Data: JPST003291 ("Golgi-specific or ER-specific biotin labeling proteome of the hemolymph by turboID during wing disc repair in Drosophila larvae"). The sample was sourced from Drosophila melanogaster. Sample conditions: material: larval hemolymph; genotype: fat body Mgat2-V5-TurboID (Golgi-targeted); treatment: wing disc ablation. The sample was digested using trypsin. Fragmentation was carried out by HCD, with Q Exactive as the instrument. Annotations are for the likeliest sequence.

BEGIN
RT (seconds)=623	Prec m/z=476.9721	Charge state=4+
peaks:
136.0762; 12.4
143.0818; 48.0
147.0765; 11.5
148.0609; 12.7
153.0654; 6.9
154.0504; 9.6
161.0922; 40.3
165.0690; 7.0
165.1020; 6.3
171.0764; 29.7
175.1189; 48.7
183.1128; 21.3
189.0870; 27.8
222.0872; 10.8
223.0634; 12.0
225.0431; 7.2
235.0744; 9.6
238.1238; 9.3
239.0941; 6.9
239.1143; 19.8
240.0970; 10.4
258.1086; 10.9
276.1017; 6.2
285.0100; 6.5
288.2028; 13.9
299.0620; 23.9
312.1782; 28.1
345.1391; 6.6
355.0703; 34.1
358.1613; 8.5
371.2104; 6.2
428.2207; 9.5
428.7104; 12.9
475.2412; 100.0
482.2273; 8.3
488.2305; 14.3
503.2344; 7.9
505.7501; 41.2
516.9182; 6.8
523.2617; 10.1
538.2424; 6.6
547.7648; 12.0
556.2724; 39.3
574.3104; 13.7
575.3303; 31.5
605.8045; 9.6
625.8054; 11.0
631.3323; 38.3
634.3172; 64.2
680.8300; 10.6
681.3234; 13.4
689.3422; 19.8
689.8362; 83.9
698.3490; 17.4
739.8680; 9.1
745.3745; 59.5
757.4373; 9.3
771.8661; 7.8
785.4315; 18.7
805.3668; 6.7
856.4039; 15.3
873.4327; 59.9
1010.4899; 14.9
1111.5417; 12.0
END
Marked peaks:
175.1189,y1+
312.1782,y2+
475.2412,y3+
238.1238,y3++
574.3104,y4+
631.3323,y5+
745.3745,y6+
873.4327,y7+
1010.4899,y8+
505.7501,y8++
1111.5417,y9+
556.2724,y9++
605.8045,y10++
634.3172,y11++
698.3490,y12++
771.8661,y13++
189.0870,b2+
856.4039,y7-NH3+
428.7104,y7-NH3++
547.7648,y9-NH3++
625.8054,y11-NH3++
689.3422,y12-H2O++
689.8362,y12-NH3++
739.8680,y13-CH4SO++
171.0764,b2-H2O+
258.1086,b3-H2O+
345.1391,b4-H2O+
161.0922,a2+
235.0744,internal-SM[Oxidation]
239.1143,internal-TH
276.1017,internal-M[Oxidation]Q
136.0762,imm(Y)
Peptide candidates:
- STSSM[Oxidation]QGVTHQNGVYHR - 0.99
Mods: oxidation on M5
Chemical formula: C77H121N27O28S
Precursor error: -0.1 ppm
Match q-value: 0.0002
Source protein: Hemolectin (Hml, Q9U5D0)
Species: Drosophila melanogaster
Measured neutral mass: 1903.859 Da